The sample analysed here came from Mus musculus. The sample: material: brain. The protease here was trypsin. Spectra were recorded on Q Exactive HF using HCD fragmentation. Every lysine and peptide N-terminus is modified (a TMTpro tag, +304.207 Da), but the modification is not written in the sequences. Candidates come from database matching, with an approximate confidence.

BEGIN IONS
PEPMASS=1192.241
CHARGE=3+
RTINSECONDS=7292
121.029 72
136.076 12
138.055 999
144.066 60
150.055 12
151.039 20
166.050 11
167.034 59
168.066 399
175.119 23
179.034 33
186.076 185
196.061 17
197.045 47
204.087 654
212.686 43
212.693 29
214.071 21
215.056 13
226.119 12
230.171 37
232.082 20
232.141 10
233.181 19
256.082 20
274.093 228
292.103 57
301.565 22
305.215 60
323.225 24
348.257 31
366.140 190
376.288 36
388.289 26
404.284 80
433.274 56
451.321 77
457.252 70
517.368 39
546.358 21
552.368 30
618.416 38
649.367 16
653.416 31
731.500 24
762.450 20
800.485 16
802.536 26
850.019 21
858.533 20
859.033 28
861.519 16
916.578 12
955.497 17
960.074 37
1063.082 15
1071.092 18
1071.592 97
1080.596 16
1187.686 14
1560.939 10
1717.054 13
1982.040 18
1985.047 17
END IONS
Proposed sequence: VLTLANFTTK with an N-glycan of about 1857 Da, composition not settled, taking the precursor as the M+2 isotope peak (strong)
Observed mass: 3573.701 Da
Peak annotations:
HexNAc fragment oxonium: 138.06
HexNAc fragment oxonium: 144.07
HexNAc-2H2O oxonium: 168.07
HexNAc-H2O oxonium: 186.08
HexNAc oxonium: 204.09
NeuAc-H2O oxonium: 274.09
NeuAc oxonium: 292.10
whole tag: 305.22
HexHexNAc oxonium: 366.14
a1: 376.29
b1: 404.28
y1: 451.32
b2: 517.37
y2: 552.37
b3: 618.42
y3: 653.42
b4: 731.50
y4: 800.49
b5: 802.54
Y0²⁺: 858.53
Y0²⁺+i: 859.03
b6: 916.58
Y1²⁺: 960.07